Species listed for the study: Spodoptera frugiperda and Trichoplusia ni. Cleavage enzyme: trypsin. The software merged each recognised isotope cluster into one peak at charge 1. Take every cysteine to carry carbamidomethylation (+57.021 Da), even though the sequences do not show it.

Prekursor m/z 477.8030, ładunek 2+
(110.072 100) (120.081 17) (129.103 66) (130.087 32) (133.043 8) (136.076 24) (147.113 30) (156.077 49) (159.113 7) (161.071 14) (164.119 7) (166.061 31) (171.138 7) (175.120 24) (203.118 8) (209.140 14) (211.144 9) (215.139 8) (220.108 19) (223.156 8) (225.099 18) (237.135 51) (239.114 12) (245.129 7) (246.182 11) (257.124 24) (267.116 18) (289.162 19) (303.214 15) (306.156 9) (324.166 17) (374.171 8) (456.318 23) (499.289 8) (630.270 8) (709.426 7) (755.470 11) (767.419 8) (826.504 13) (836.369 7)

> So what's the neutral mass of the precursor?
The value is 953.591 Da, the product of (m/z − 1.00728) and 2.

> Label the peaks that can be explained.
147.113: y1 +K
246.182: y2 +V
456.318: y4 +PL
755.470: y7 +GIE
826.504: y8 +A
499.289: b5
709.426: b7 +PL
129.103: y1-H2O
130.087: y1-NH3

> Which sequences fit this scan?
1. KAGIEPLVK	90%

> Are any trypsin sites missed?
Yes, 1: after K1.

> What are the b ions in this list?
b5 and b7.

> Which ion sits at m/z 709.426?
That's b7 at m/z 709.426, in other words the first 7 residues (KAGIEPL), charge 1+.